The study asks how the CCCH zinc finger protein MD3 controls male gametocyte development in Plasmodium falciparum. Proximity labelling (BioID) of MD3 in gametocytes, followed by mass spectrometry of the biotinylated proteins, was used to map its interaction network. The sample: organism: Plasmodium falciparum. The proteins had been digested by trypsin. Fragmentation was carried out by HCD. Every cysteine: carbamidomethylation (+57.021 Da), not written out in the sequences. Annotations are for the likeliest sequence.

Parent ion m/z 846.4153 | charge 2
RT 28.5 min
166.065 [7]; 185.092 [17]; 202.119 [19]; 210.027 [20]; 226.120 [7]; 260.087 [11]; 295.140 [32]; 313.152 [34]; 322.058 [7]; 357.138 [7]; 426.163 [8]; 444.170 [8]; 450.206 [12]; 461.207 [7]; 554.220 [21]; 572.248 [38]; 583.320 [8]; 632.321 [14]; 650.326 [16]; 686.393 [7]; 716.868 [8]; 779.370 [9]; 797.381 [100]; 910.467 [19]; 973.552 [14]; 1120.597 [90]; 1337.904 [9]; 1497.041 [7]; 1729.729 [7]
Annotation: 797.38 -> y7; 910.47 -> y8 +L; 1120.60 -> y10 +PL; 716.87 -> y13^2 +PSQ; 260.09 -> b3 +SGD; 357.14 -> b4 +P; 444.17 -> b5 +S; 779.37 -> y7-H2O; 426.16 -> b5-H2O; 554.22 -> b6-H2O; 185.09 -> internal PS; 226.12 -> internal QP; 295.14 -> internal PSQ-H2O; 313.15 -> internal PSQ; 450.21 -> internal PQHS; 650.33 -> internal PQHSSL; 686.39 -> internal PLLPQH
Best candidate: SGDPSQPLLPQHSSLE (0.90)
Mods: none | Chemical formula: C72H114N20O27 | Theoretical neutral mass: 1690.8162 Da | Precursor error: -0.1 ppm | Cleavages seen: 6 of 15 | Neutral mass: 1690.816 Da | Stretches of unproven order: S1-D3, P7-L8, P10-E16